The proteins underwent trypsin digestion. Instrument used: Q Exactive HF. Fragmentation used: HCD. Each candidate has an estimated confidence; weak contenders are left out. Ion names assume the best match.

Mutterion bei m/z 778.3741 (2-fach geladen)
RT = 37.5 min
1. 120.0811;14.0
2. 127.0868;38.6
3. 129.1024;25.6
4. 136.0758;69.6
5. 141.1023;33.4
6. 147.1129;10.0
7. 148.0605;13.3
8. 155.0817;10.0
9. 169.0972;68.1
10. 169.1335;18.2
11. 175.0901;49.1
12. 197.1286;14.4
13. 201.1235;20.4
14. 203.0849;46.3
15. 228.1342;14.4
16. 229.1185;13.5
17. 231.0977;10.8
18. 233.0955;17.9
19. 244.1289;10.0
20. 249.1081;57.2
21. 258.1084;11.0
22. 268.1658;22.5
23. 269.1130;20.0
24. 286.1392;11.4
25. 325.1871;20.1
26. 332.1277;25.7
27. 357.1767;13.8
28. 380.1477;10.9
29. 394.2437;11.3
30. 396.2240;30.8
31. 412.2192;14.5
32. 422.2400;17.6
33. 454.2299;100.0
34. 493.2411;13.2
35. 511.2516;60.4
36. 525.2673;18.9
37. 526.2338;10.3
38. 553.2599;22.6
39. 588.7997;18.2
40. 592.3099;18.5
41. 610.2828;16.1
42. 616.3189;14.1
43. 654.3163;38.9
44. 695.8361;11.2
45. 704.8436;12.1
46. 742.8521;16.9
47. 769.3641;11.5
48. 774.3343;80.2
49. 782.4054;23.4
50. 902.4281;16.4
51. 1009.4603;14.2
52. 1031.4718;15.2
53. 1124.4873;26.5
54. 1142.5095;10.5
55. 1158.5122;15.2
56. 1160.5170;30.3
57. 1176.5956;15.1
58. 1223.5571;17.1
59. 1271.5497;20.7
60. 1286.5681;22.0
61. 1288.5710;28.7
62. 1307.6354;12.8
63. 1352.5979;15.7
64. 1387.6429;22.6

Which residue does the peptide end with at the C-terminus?
Residue: glutamate (E).

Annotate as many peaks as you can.
141.1023: a2; 148.0605: y1; 169.0972: b2; 169.1335: int PV-CO; 197.1286: int PV; 228.1342: int VQ; 231.0977: y2-H2O; 233.0955: int MT; 249.1081: y2; 258.1084: int QE; 268.1658: b3; 325.1871: int PVQ; 332.1277: int AEM; 357.1767: int VQE; 380.1477: y3; 394.2437: int KPPA; 396.2240: b4; 454.2299: int PVQE; 525.2673: b5; 526.2338: int PPAEM; 588.7997: b11++; 654.3163: b6; 695.8361: b13-H2O++; 704.8436: b13++; 742.8521: y13++; 769.3641: p-H2O++; 774.3343: y7; 782.4054: b7; 902.4281: y8; 1031.4718: y9; 1142.5095: y10-H2O; 1160.5170: y10; 1176.5956: b11; 1271.5497: y11-NH3; 1288.5710: y11; 1307.6354: b12; 1387.6429: y12

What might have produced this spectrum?
APVQEEKPPAEMTE
Conf.: fairly high, 90%

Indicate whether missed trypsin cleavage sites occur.
No site was missed.

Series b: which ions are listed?
b2, b3, b4, b5, b6, b7, b11, b12 and b13.

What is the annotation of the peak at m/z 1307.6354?
m/z 1307.6354 is b12: the first 12 residues (APVQEEKPPAEM), charge 1+.

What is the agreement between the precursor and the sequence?
Computed m/z 778.3691, giving +6.5 ppm error.